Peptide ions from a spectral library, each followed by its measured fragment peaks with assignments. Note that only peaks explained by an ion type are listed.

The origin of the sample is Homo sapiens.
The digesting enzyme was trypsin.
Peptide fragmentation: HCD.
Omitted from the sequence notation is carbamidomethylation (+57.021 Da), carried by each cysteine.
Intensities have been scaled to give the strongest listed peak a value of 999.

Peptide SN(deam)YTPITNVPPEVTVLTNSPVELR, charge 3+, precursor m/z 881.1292
	(183.149,128) [internal PI-CO]
	(197.128,139) [internal VP]
	(201.124,251) [internal VT]
	(211.143,70) [internal PI]
	(215.139,149) [internal IT]
	(243.134,114) [internal EL]
	(288.202,272) [y2]
	(324.154,158) [internal PPE]
	(366.129,187) [b3]
	(423.224,230) [internal VPPE]
	(426.231,155) [internal PITN]
	(449.165,122) [b4-H2O]
	(467.177,270) [b4]
	(524.271,144) [internal PPEVT]
	(525.303,389) [internal PITNV]
	(613.367,370) [y5]
	(700.398,332) [y6]
	(797.407,117) [y7-NH3]
	(814.443,587) [y7]
	(816.945,123) [y15-H2O²⁺]
	(817.449,210) [y15-NH3²⁺]
	(825.954,665) [y15²⁺]
	(898.467,105) [y8-NH3]
	(915.487,999) [y8]
	(991.470,463) [b9]
	(1011.555,141) [y9-NH3]
	(1028.572,989) [y9]
	(1127.642,274) [y10]
	(1228.691,239) [y11]
	(1553.864,67) [y14]
	(1650.893,273) [y15]
Conf.: almost certain

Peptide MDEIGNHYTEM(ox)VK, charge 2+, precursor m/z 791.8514
	(129.102,238) [y1-H2O]
	(130.086,157) [y1-NH3]
	(136.076,57) [imm Y]
	(147.113,410) [y1]
	(217.082,123) [internal DE-CO]
	(219.079,47) [a2]
	(245.077,127) [internal DE]
	(246.181,173) [y2]
	(247.075,352) [b2]
	(329.216,56) [y3-CH4SO]
	(376.117,846) [b3]
	(393.216,126) [y3]
	(522.260,47) [y4]
	(547.747,132) [y9²⁺]
	(604.293,291) [y10²⁺]
	(623.301,156) [y5]
	(659.808,64) [y11-H2O²⁺]
	(668.811,338) [y11²⁺]
	(694.330,52) [y12-CH4SO²⁺]
	(722.376,143) [y6-CH4SO]
	(726.326,74) [y12²⁺]
	(726.830,78) [y12²⁺ M+1]
	(759.850,999) [parent-CH4SO²⁺]
	(769.337,61) [y6-NH3]
	(782.843,159) [parent-H2O²⁺]
	(783.340,373) [parent-NH3²⁺]
	(786.368,305) [y6]
	(797.322,180) [b7]
	(923.428,218) [y7]
	(960.385,50) [b8]
	(1030.497,347) [y9-CH4SO]
	(1061.439,54) [b9]
	(1094.494,532) [y9]
	(1190.475,151) [b10]
	(1207.574,62) [y10]
Conf.: almost certain

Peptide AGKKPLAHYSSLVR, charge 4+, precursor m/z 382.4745
	(110.071,503) [imm H]
	(120.080,539) [b3-H2O²⁺]
	(136.075,999) [imm Y]
	(175.118,392) [y1]
	(256.174,69) [y2-H2O]
	(274.186,358) [y2]
	(282.177,125) [internal PLA]
	(351.865,141) [b10³⁺]
	(377.965,174) [parent-H2O⁴⁺]
	(387.268,178) [y3]
	(402.245,416) [b8²⁺]
	(474.303,378) [y4]
	(561.334,420) [y5]
	(571.813,201) [y10²⁺]
	(635.861,114) [y11²⁺]
	(724.391,195) [y6]
Conf.: almost certain

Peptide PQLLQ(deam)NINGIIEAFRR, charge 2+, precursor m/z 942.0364
	(120.081,177) [imm F]
	(175.119,424) [y1]
	(198.124,52) [a2]
	(226.119,486) [b2]
	(339.203,478) [b3]
	(424.293,51) [a4]
	(452.288,133) [b4]
	(532.302,57) [y4-NH3]
	(549.327,189) [y4]
	(581.332,117) [b5]
	(651.868,252) [y11²⁺]
	(661.343,60) [y5-NH3]
	(678.352,61) [b6-NH3]
	(695.370,90) [b6]
	(774.424,70) [y6-NH3]
	(791.448,58) [y6]
	(808.457,72) [b7]
	(829.476,116) [y14²⁺]
	(884.993,71) [y15-NH3²⁺]
	(893.500,83) [y15²⁺]
	(933.026,244) [parent-H2O²⁺]
	(933.518,999) [parent-NH3²⁺]
	(944.532,85) [y8-NH3]
	(961.561,96) [y8]
	(1058.573,239) [y9-NH3]
	(1075.604,134) [y9]
	(1171.657,93) [y10-NH3]
	(1285.703,166) [y11-NH3]
	(1302.730,90) [y11]
	(1334.735,54) [b12]
	(1414.745,164) [y12-NH3]
	(1431.782,95) [y12]
	(1527.826,90) [y13-NH3]
	(1640.908,87) [y14-NH3]
	(1708.943,158) [b15]
Conf.: highly likely